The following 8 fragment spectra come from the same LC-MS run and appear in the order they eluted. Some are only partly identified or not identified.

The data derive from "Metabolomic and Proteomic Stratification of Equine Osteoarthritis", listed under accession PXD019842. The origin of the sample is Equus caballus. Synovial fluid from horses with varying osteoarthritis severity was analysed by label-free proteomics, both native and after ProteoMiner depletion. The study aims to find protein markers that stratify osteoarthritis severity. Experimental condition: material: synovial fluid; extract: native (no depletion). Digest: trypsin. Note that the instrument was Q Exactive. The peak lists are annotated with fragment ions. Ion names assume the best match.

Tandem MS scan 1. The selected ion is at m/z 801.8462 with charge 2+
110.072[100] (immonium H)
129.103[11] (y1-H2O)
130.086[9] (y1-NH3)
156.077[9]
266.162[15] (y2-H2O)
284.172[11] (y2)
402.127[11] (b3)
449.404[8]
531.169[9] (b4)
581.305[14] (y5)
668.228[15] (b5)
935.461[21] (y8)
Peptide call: (+57.02)-DDNEHPQEPAEHK (prob. 0.35)

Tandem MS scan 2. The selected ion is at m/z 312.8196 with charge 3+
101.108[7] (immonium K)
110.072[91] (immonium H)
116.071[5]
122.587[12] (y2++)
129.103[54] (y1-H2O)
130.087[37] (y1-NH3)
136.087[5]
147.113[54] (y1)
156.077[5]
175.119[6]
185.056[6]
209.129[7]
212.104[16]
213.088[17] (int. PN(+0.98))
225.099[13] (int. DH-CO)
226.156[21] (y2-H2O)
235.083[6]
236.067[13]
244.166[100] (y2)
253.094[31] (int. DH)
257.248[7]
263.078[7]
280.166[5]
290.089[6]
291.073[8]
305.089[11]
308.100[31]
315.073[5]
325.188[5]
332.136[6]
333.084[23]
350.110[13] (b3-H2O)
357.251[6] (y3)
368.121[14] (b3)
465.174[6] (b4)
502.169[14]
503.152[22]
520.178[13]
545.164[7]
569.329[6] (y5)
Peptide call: DDHPN(+0.98)LPK (prob. 0.90)

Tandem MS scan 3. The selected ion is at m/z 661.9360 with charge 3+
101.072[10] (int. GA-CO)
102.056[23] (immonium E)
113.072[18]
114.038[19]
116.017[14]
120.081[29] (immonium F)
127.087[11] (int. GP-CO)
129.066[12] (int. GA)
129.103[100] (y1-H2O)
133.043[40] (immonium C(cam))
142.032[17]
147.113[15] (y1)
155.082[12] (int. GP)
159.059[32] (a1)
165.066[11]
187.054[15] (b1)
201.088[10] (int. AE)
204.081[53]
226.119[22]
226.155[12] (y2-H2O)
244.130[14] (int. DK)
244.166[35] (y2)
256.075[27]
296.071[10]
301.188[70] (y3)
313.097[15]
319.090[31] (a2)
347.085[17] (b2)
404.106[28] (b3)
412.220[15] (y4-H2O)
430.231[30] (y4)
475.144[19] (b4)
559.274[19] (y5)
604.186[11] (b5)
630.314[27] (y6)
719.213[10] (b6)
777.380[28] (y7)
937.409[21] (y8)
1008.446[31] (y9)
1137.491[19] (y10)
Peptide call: (+26.02)-C(+57.02)C(+57.02)GAEDKEAC(+57.02)FAEEGPK (prob. 0.90)
Taxon: Equus caballus

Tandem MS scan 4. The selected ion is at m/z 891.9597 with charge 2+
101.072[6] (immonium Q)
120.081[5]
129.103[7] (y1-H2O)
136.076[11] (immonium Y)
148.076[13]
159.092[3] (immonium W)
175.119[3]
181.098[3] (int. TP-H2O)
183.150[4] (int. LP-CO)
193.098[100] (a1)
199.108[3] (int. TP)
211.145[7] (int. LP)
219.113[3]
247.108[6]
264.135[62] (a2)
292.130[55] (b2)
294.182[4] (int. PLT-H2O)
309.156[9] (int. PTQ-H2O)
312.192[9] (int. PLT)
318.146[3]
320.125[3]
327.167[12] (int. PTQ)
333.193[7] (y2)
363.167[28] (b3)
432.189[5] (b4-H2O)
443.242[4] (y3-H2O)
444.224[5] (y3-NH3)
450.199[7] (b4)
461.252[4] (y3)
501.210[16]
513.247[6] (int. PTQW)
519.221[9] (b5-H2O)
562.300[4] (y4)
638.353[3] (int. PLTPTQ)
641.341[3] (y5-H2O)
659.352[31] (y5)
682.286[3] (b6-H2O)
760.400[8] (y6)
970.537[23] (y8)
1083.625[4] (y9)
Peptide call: (+57.02)-YAASSYLPLTPTQWK (prob. 0.75)

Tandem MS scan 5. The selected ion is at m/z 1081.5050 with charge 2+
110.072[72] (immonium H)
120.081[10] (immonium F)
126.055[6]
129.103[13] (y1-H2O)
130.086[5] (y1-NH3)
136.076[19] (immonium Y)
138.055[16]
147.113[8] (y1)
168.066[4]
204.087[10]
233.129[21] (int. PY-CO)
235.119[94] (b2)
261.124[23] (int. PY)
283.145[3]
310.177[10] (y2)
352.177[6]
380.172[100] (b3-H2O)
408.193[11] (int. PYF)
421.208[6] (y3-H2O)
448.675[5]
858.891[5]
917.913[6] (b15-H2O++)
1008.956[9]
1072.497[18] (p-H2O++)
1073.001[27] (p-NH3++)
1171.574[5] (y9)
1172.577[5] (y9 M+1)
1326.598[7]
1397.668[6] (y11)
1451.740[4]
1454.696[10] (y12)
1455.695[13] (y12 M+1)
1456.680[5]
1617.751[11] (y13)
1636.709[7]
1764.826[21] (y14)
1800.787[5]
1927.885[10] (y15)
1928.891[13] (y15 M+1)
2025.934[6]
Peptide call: HPYFYGPELLFHAEEYK + a sodium ion in place of a proton (+21.982 Da) (site open) (prob. 0.90)
Taxon: Equus caballus

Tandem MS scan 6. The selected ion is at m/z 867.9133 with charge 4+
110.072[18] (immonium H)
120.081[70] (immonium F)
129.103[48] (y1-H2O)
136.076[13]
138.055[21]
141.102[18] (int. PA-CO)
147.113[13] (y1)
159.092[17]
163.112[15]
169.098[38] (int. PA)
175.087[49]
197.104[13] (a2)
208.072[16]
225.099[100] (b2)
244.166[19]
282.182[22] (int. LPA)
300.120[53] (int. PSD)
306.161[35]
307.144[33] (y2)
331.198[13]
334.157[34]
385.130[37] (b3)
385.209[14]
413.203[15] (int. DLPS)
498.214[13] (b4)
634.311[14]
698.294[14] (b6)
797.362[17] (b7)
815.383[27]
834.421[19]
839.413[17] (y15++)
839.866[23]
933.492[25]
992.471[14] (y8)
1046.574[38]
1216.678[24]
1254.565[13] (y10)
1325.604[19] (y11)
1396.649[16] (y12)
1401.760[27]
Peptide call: SHC(+57.02)IAEVKED(-18.01)DLPSDLPALAADFAEDKEIC(+57.02)K (prob. 0.10); or SHC(+57.02)IAEVKEDD(-18.01)LPSDLPALAADFAEDKEIC(+57.02)K (prob. 0.10); or SHC(+57.02)IAEVKEDDLPSD(-18.01)LPALAADFAEDKEIC(+57.02)K (prob. 0.10); or SHC(+57.02)IAEVKEDDLPS(-18.01)DLPALAADFAEDKEIC(+57.02)K (prob. 0.10)

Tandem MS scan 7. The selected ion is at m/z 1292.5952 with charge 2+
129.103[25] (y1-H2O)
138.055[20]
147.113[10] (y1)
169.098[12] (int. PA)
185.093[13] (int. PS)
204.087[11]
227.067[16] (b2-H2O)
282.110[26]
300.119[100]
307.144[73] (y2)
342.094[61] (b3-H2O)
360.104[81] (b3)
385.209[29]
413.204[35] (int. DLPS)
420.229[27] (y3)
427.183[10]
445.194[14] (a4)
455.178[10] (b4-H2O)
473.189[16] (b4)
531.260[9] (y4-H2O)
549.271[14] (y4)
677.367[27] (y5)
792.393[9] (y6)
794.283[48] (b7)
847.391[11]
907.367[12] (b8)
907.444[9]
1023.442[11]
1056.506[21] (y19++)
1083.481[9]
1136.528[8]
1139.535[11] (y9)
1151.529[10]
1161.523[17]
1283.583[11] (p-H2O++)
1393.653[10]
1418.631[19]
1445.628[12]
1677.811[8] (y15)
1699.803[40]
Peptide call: EDDLPSDLPALAADFAEDKEIC(+57.02)K with a sodium ion in place of a proton (+21.982 Da); the site is not settled (prob. 0.90)
Taxon: Equus caballus

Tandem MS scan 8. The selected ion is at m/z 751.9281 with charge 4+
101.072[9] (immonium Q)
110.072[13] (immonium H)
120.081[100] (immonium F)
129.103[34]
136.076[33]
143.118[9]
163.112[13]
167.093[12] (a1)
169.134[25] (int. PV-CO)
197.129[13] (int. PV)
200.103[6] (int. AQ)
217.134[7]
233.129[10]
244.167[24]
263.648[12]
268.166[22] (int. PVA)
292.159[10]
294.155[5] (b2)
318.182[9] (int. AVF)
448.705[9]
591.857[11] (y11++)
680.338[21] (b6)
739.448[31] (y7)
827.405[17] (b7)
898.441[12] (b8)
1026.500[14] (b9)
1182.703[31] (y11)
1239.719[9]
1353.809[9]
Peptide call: (+57.02)-HVSLEGFAQPVAVFLGIPFAKPPLGSLR (prob. 0.25); or H(+57.02)VSLEGFAQPVAVFLGIPFAKPPLGSLR (prob. 0.15)